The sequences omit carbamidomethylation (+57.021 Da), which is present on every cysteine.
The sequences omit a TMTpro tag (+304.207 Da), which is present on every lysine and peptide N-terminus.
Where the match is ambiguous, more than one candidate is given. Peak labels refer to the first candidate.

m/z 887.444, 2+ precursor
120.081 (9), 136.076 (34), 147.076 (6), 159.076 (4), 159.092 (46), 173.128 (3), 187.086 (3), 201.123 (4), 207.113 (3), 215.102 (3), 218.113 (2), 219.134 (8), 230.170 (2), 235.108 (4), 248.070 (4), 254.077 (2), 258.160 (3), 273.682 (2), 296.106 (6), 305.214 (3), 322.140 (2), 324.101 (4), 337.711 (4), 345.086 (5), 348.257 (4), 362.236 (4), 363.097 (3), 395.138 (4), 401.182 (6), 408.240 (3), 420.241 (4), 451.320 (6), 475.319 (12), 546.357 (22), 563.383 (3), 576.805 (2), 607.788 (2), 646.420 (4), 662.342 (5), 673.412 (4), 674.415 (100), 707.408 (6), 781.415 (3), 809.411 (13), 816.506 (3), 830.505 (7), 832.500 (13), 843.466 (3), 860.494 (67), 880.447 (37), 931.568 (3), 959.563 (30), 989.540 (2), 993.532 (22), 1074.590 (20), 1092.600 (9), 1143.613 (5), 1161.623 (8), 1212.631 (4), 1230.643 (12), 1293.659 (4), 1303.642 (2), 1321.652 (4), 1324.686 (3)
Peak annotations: 219.134 y2 +SL, 362.236 b1 +G, 475.319 b2 +L, 546.357 b3 +A, 674.415 b4 +Q, 860.494 b5 +W, 959.563 b6 +V, 1074.590 b7 +D, 1161.623 b8 +S, 1321.652 b9 +C, 201.123 y2-H2O, 843.466 b5-NH3, 1143.613 b8-H2O, 1303.642 b9-H2O, 646.420 a4, 832.500 a5, 931.568 a6, 1293.659 a9, 159.076 int. AS, 207.113 int. YA-CO, 215.102 int. VD, 235.108 int. YA, 248.070 int. SC, 296.106 int. CY-CO, 322.140 int. YAS, 324.101 int. CY, 345.086 int. DSC-H2O, 363.097 int. DSC, 395.138 int. CYA, 401.182 int. WVD, 136.076 imm(Y), 159.092 imm(W), 305.214 cleaved tag
Top candidate: GLAQWVDSCYASL
Estimated confidence: confident, 99%
Mods: only the fixed ones
Chemical formula: C73[13C]7H121N17[15N]2O24S
Intensity explained: 70%
Bond coverage: 10 of 12
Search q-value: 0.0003
Protein match: A-kinase anchor protein 1, mitochondrial (Akap1, O88884)
Protein positions: 842-854
Species: Rattus norvegicus
Measured neutral mass: 1772.873 Da
Order not fixed by the main ion series: Y10-A11, S12-L13

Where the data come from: The biological material was derived from Rattus norvegicus. The sample: material: hippocampus; time: aged (70 weeks old at start); tmt mix: ethanol gavage and water gavage rats; fraction: 17. Digestion: trypsin. Acquisition was done on Q Exactive HF.